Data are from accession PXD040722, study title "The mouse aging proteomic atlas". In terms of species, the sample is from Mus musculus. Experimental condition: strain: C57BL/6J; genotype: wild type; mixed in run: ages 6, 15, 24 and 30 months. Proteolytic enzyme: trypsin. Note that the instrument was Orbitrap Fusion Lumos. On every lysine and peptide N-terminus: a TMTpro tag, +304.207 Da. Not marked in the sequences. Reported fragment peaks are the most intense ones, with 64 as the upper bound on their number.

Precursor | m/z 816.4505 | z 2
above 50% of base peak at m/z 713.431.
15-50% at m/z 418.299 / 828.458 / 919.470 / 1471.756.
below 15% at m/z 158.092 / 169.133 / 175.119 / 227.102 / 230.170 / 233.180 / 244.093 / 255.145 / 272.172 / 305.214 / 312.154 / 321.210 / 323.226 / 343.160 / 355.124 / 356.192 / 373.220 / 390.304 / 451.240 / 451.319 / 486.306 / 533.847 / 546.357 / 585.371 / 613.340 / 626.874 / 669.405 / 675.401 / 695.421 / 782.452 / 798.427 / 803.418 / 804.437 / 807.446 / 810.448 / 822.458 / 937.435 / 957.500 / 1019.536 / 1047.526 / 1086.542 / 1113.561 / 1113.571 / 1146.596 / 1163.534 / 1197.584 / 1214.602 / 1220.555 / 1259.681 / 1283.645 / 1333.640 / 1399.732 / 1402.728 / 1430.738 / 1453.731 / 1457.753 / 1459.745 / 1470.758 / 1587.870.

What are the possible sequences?
LQEEN[Deamidated]QVITPR
Certainty: 99%
Next best: nothing close

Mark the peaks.
158.092 [y1-NH3]; 175.119 [y1]; 244.093 [internal N[Deamidated]Q]; 255.145 [y2-NH3]; 272.172 [y2]; 305.214 [whole tag]; 343.160 [internal N[Deamidated]QV]; 356.192 [y3-NH3]; 373.220 [y3]; 390.304 [a1]; 418.299 [b1]; 486.306 [y4]; 546.357 [b2]; 585.371 [y5]; 675.401 [b3]; 695.421 [y6-H2O]; 713.431 [y6]; 804.437 [b4]; 807.446 [precursor-H2O++]; 810.448 [y7-H2O]; 828.458 [y7]; 919.470 [b5]; 957.500 [y8]; 1019.536 [a6]; 1047.526 [b6]; 1086.542 [y9]; 1146.596 [b7]; 1197.584 [y10-NH3]; 1214.602 [y10]; 1259.681 [b8]

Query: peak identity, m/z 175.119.
m/z 175.119 is due to y1, that is, the last residue (R), charge 1+.

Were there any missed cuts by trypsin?
The peptide contains none.

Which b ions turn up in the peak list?
b1, b2, b3, b4, b5, b6, b7 and b8.

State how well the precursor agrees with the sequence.
Calculated m/z: 816.4498; error: +0.8 ppm.